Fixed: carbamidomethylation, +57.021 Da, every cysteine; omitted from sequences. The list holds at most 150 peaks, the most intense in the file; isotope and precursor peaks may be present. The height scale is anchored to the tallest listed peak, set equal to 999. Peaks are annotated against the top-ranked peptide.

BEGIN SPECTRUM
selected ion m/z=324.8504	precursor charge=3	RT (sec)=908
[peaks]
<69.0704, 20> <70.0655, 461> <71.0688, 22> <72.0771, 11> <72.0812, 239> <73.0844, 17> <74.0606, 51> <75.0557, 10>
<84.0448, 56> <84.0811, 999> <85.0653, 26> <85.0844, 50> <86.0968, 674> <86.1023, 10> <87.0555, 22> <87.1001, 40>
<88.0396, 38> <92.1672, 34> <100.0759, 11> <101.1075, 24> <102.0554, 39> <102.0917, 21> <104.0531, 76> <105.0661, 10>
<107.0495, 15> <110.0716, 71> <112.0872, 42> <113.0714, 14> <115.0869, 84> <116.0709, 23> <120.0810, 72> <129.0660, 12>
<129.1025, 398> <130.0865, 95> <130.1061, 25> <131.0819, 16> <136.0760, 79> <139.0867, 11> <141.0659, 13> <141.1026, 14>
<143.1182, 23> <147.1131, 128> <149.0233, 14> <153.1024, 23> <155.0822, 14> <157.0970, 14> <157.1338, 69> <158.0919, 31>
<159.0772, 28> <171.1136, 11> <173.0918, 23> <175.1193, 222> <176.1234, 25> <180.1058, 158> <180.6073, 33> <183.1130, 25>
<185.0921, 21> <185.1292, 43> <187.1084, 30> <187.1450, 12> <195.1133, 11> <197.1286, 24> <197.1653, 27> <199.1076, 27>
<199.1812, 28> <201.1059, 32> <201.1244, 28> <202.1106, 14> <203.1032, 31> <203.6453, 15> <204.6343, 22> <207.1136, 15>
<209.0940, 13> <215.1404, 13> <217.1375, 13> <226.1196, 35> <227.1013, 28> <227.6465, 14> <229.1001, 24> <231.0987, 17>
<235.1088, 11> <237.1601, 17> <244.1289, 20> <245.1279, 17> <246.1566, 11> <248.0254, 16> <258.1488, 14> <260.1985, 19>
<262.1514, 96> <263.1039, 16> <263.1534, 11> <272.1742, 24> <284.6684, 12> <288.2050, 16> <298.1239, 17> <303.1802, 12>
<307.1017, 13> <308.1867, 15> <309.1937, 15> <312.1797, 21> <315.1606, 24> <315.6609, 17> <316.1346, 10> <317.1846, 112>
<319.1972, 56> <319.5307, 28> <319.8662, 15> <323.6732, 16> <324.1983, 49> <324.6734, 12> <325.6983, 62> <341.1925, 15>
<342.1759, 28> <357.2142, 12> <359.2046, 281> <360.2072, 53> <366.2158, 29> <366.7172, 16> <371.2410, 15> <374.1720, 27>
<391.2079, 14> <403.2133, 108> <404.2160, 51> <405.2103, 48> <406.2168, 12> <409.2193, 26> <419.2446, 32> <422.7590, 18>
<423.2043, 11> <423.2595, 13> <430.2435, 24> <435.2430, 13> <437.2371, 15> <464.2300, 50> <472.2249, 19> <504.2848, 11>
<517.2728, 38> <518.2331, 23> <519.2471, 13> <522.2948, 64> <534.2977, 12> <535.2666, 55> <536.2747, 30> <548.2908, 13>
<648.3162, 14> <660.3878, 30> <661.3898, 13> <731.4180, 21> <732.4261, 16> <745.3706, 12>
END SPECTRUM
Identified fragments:
70.0655: Imm-P
71.0688: Imm-P iso1
72.0812: Imm-V
73.0844: Imm-V iso1
84.0811: Imm-K-17
85.0844: Imm-K-17 iso1
101.1075: Imm-K
104.0531: Imm-M
112.0872: Imm-R-17
158.0919: y1-17
175.1193: y1
176.1234: y1 iso1
180.1058: y3^2+
180.6073: y3^2+ iso1
207.1136: y4-17^2+
245.1279: y2-17
262.1514: y2
263.1534: y2 iso1
298.1239: internal-PMS-18
316.1346: internal-PMS
341.1925: y3-18
342.1759: y3-17
359.2046: y3
360.2072: y3 iso1
430.2435: y4
437.2371: y8^2+
517.2728: y5
648.3162: y6
745.3706: y7
Proposed peptide: VKPMSAPSR
ID confidence: secure, 99%
Next best: -
Modifications: none | Elemental formula: C41H73N13O12S | Monoisotopic mass: 971.5222 Da | Backbone bonds with an ion: 8 of 8 | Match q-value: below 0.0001 | From protein: Microtubule-associated protein 4 (Map4, P27546) | Protein's organism: Mus musculus | Observed mass: 971.529 Da

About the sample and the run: organism=Mus musculus. Sample conditions: material: brain tryptic digest; dose: 100 ng peptide injected. Enzymatic digestion was performed using trypsin. Acquisition: HCD on Q Exactive.